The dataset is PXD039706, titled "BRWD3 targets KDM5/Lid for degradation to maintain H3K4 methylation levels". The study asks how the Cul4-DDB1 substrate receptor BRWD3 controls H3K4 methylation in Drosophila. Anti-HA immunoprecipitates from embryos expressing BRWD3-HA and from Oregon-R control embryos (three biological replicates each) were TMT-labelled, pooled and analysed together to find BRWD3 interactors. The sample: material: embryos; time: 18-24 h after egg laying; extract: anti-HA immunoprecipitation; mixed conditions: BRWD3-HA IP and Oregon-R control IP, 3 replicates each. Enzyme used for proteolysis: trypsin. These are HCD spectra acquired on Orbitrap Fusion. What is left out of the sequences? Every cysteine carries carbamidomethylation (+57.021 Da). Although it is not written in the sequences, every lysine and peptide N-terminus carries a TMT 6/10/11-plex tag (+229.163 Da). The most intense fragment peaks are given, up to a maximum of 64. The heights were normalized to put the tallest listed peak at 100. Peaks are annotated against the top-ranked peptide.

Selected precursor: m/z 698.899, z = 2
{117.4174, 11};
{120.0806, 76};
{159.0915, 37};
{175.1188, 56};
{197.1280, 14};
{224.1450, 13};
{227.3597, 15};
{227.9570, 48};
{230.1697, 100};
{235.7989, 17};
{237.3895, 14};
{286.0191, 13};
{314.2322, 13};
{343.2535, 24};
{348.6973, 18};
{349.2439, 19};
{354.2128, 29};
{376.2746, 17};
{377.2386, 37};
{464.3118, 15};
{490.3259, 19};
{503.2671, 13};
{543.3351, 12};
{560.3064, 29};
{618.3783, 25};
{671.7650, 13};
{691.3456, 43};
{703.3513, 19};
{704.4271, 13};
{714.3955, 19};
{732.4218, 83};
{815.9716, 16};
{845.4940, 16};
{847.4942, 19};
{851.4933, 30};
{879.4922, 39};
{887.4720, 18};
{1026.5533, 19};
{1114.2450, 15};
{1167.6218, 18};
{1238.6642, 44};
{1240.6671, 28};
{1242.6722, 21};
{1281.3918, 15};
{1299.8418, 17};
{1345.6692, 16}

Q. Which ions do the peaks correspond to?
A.
| m/z | ion |
|---|---|
| 175.1188 | y1 |
| 377.2386 | b1 |
| 490.3259 | b2 |
| 618.3783 | b3 |
| 732.4218 | b4 |
| 879.4922 | b5 |
| 1026.5533 | b6 |
| 354.2128 | y3-NH3 |
| 349.2439 | a1 |
| 704.4271 | a4 |
| 851.4933 | a5 |
| 120.0806 | immonium F |
| 230.1697 | whole tag |

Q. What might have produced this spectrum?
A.
#1 FLQNFFPVR, 99%

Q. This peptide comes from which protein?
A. UPAR/Ly6 domain-containing protein CG9338 (CG9338, Q9VIH9), residues 59 to 67.

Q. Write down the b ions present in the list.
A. b1, b2, b3, b4, b5 and b6.

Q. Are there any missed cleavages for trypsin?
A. Count: 0.